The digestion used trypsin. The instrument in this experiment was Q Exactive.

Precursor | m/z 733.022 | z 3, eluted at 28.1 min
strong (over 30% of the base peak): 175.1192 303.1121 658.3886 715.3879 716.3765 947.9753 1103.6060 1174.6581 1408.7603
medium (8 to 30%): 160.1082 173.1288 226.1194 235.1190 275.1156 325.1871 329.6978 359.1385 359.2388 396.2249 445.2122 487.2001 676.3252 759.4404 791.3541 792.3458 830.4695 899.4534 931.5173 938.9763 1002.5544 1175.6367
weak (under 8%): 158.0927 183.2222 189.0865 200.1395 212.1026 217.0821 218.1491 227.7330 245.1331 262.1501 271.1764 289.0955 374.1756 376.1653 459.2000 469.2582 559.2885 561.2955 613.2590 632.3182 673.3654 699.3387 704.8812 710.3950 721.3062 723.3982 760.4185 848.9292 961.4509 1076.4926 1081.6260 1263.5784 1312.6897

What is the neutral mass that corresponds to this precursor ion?
First m/z − 1.00728, then × 3: 2196.044 Da.

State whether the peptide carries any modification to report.
Yes, the peptide bears carbamidomethylation on C3 and carbamidomethylation on C6.

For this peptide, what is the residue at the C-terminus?
Arginine, written R.

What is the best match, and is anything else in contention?
* AAC(cam)PTC(cam)QPHATATATPVTSVR, 99%

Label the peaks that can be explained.
- 175.1192: y1
- 947.9753: y18++
- 658.3886: y6
- 303.1121: b3
- 1408.7603: y14
- 1103.6060: y11
- 1174.6581: y12
- 226.1194: internal QP
- 759.4404: y7
- 487.2001: internal PTC(cam)Q
- 938.9763: y18-H2O++
- 1002.5544: y10
- 931.5173: y9
- 235.1190: internal PH
- 830.4695: y8
- 359.1385: internal C(cam)PT
- 275.1156: a3
- 899.4534: y17++
- 329.6978: y6++
- 848.9292: y16++
- 704.8812: y14++
- 632.3182: y18+++
- 189.0865: internal TS
- 158.0927: y1-NH3
- 721.3062: internal PTC(cam)QPH
- 289.0955: internal C(cam)Q